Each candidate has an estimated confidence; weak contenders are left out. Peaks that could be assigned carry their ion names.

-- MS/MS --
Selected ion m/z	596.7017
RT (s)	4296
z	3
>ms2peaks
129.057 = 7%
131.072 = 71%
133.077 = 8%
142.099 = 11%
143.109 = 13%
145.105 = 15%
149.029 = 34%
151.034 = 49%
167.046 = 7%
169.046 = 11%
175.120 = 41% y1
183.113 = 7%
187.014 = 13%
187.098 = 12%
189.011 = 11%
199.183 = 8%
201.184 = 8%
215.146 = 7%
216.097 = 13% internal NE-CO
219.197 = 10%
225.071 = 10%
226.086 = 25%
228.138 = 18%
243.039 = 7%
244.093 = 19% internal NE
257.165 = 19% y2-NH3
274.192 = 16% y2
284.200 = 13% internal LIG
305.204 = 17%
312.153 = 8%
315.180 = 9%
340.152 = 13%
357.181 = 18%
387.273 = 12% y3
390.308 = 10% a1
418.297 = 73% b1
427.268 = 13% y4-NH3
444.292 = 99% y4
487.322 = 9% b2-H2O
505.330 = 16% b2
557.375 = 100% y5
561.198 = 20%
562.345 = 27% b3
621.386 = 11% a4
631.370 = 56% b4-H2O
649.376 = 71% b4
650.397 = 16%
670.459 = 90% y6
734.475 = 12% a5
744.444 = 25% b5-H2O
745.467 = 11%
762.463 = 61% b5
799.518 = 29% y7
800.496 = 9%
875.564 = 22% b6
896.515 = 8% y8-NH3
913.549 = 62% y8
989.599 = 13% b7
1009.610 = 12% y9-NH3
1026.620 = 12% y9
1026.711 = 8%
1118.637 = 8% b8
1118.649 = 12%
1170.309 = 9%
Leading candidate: (itraq8)-ISGSILNELIGLVR (0.99)
Chemical formula: C73[13C]7H142N21[15N]O23 | Calculated mass: 1787.0823 Da | Explained intensity: 65% | Protein: Cullin-associated NEDD8-dissociated protein 1 (CAND1, Q86VP6) | Residues: 730-743

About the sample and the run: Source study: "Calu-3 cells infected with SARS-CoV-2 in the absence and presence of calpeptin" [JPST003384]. Biological source: Homo sapiens. Sample details: strain: Calu-3; material: cells. Enzymatic digestion was performed using trypsin. Spectra were acquired on TripleTOF 5600.